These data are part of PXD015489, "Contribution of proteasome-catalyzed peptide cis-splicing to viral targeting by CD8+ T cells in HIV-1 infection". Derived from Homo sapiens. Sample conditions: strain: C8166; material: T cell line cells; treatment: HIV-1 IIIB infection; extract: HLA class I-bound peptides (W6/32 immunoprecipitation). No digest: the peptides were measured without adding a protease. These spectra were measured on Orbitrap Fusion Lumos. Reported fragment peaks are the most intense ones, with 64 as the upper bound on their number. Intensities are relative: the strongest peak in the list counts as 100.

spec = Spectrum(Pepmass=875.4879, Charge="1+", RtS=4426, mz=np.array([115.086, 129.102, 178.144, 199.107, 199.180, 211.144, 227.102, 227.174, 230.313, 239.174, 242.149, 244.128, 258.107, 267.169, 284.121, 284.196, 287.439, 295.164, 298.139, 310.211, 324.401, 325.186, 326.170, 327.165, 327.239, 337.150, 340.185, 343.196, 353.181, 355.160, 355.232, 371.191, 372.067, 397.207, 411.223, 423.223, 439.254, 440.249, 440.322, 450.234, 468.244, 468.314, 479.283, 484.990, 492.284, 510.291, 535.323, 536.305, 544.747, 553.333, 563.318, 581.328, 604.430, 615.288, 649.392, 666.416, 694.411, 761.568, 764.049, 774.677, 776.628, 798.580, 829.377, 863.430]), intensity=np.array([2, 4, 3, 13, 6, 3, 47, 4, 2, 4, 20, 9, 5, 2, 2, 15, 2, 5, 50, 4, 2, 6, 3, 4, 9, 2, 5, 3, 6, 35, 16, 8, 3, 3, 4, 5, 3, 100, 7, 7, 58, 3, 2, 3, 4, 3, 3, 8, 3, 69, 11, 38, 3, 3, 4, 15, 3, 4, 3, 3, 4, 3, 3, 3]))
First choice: PEAGLLLY
Certainty: 0.85
Molecular formula: C42H66N8O12 | Theoretical neutral mass: 874.4800 Da | Precursor error: +0.7 ppm | Matched intensity: 78% | Bond coverage: 6 of 7 | Observed mass: 874.481 Da
Ions assigned: {"a2": 199.107, "internal LL-CO": 199.180, "b2": 227.102, "internal LL": 227.174, "internal AGL": 242.149, "internal EAG": 258.107, "internal GLL": 284.196, "y2": 295.164, "b3": 298.139, "a4": 327.165, "b4-H2O": 337.150, "b4": 355.160, "internal AGLL": 355.232, "internal EAGL": 371.191, "a5": 440.249, "b5-H2O": 450.234, "b5": 468.244, "a6": 553.333, "b6-H2O": 563.318, "b6": 581.328, "y6": 649.392, "a7": 666.416, "b7": 694.411}